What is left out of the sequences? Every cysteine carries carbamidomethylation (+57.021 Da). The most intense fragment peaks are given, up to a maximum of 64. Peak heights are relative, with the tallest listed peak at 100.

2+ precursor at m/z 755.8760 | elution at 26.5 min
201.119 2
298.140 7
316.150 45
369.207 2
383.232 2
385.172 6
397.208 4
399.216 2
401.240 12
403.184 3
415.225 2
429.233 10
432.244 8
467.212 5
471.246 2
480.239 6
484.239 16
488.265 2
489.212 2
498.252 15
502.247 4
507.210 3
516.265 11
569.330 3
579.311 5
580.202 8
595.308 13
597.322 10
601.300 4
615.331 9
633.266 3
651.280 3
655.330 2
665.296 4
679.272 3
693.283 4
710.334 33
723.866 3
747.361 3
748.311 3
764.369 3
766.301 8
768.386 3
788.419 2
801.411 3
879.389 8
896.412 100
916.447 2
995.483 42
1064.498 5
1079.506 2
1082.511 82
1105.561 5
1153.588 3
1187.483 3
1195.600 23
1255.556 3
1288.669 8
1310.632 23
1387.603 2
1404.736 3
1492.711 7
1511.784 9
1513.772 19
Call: SLDISVWDYDIGK 99%
Mods: none | Chemical formula: C69H103N15O23 | Theoretical neutral mass: 1509.7351 Da | Cleavages seen: 8 of 12 | Source protein: Rabphilin-3A (Rph3a, P47708) | Residues: 621-633 | Protein's organism: Mus musculus | Measured neutral mass: 1509.737 Da
Ions assigned: 298.140 [b3-H2O], 316.150 [b3], 401.240 [a4], 429.233 [b4], 432.244 [y4], 507.210 [internal-DYDI], 516.265 [b5], 580.202 [internal-WDYD], 595.308 [y5], 597.322 [b6-H2O], 615.331 [b6], 710.334 [y6], 747.361 [precursor-NH3++], 801.411 [b7], 879.389 [y7-NH3], 896.412 [y7], 916.447 [b8], 995.483 [y8], 1064.498 [y9-H2O], 1079.506 [b9], 1082.511 [y9], 1195.600 [y10], 1310.632 [y11]

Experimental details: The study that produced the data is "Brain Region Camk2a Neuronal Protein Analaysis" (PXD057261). Derived from Mus musculus. Conditions of this sample: extract: BONCAT-labelled protein enrichment (DBCO beads). Cleavage enzyme: trypsin. Which instrument? timsTOF Pro.